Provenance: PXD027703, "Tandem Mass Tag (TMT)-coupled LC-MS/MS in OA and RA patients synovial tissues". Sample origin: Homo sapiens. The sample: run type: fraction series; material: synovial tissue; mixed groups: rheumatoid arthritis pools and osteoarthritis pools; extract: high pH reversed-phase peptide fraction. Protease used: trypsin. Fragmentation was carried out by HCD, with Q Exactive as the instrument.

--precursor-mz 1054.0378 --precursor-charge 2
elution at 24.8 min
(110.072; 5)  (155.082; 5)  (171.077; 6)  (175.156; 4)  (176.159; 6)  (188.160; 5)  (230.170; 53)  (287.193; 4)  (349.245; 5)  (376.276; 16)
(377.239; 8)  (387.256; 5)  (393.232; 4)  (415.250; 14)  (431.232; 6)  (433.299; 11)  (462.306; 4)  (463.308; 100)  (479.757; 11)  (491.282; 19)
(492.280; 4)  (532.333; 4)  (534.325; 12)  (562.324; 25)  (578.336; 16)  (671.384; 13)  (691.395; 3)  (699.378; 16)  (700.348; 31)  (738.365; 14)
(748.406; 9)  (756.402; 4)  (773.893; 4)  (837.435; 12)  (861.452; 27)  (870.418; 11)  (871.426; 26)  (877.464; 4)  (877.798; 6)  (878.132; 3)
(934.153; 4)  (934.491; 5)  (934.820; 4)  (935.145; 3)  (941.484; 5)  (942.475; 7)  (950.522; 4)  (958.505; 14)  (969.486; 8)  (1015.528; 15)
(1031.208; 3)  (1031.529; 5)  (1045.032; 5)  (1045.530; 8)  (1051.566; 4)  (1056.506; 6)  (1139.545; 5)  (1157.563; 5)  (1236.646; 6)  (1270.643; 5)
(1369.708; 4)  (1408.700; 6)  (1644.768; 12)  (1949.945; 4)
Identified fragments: y1 +K[TMT6plex] at 376.28; y2 +S at 463.31; y3 +N[Deamidated] at 578.34; y4 +C[Carbamidomethyl] at 738.37; y5 +V at 837.44; y6 +I at 950.52; y7 +T at 1051.57; y9 +AN at 1236.65; y11 +GD at 1408.70; b1 +[TMT6plex]-F at 377.24; b2 +N at 491.28; b3 +A at 562.32; b4 +H at 699.38; b5 +G at 756.40; b6 +D at 871.43; b8 +AN at 1056.51; b9 +T at 1157.56; b10 +I at 1270.64; b11 +V at 1369.71; b13 +C[Carbamidomethyl]N[Deamidated] at 1644.77; b9-18 at 1139.55; a1 at 349.25; a3 at 534.33; a4 at 671.38; precursor-18(2+) at 1045.03; precursor-17(2+) at 1045.53; H immonium at 110.07; tag ion at 230.17
Sequence: [TMT6plex]-FNAHGDANTIVC[Carbamidomethyl]N[Deamidated]SK[TMT6plex] (prob. 0.99)
Modified residues: a TMT 6/10/11-plex tag on the N-terminus, carbamidomethylation on C12, deamidation on N13 and a TMT 6/10/11-plex tag on K15
Mass error: +1.9 ppm
Bonds covered: 13 of 14
Source protein: Galectin-1 (LGALS1, P09382)
Position in protein: 50-64
Organism: Homo sapiens